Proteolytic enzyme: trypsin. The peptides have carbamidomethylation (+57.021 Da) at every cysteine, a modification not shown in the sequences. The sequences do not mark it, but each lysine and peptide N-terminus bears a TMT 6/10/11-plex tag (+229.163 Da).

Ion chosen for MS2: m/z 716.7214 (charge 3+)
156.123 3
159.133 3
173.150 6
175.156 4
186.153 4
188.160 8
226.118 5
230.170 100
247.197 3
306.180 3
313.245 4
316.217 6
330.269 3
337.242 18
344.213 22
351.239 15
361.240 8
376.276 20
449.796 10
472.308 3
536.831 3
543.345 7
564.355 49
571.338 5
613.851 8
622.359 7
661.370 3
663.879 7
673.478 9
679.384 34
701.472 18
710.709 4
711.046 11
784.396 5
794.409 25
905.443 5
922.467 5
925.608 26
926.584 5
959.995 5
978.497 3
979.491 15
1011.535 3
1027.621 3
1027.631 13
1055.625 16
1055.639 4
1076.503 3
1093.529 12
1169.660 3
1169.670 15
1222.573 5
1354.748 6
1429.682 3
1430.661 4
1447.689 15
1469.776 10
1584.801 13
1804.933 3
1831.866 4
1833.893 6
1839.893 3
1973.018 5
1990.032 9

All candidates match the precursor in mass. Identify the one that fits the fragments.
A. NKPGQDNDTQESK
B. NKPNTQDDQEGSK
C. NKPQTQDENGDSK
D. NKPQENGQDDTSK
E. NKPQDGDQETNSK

Candidate D: NKPQENGQDDTSK. b and y ions with a match: 6 for A, 7 for B, 9 for C, 20 for D and 8 for E.

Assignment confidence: very high
Ion assignments:
y1: 376.276
y3: 564.355
y4: 679.384
y5: 794.409
y6: 922.467
y7: 979.491
y8: 1093.529
y9: 1222.573
y11: 1447.689
y12: 1804.933
b1: 344.213
b2: 701.472
b2++: 351.239
b4: 926.584
b5: 1055.625
b6: 1169.670
b7++: 613.851
b8: 1354.748
b9: 1469.776
b10: 1584.801
y4-H2O: 661.370
y6-NH3: 905.443
y8-NH3: 1076.503
y11-H2O: 1429.682
y11-NH3: 1430.661
b10-NH3++: 784.396
a1: 316.217
a2: 673.478
a5: 1027.631
p-NH3+++: 711.046
PQ internal: 226.118
intact tag: 230.170